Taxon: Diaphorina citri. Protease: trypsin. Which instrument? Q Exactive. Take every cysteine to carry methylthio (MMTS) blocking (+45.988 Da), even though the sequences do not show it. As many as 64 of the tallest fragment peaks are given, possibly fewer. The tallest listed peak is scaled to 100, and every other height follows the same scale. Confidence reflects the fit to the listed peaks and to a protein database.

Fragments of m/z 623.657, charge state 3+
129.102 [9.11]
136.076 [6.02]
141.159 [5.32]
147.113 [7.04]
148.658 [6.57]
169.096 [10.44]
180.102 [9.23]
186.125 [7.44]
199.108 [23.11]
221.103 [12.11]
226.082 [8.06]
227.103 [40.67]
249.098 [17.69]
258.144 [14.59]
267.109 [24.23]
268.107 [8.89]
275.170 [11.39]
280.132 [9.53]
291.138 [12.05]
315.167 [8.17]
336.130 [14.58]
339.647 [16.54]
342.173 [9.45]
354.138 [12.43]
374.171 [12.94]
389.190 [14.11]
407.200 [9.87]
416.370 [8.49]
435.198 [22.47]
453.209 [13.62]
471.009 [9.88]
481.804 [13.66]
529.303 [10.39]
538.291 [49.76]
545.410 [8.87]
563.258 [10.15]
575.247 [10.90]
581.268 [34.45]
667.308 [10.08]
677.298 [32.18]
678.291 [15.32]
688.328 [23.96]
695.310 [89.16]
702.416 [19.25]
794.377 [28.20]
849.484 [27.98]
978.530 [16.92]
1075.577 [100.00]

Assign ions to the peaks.
147.113 y1; 275.170 y2; 702.416 y6; 849.484 y7; 978.530 y8; 1075.577 y9; 538.291 y9^2; 267.109 b2; 354.138 b3; 453.209 b4; 581.268 b5; 291.138 b5^2; 695.310 b6; 794.377 b7; 129.102 y1-H2O; 258.144 y2-NH3; 249.098 b2-H2O; 336.130 b3-H2O; 435.198 b4-H2O; 563.258 b5-H2O; 677.298 b6-H2O; 678.291 b6-NH3; 339.647 b6-NH3^2; 199.108 internal PE-CO; 227.103 internal PE; 315.167 internal SVQ; 374.171 internal PEF; 575.247 internal PEFSN; 688.328 internal PEFSNL

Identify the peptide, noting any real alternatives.
EHSVQNVPEFSNLLQK - 99%

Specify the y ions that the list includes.
y1, y2, y6, y7, y8 and y9.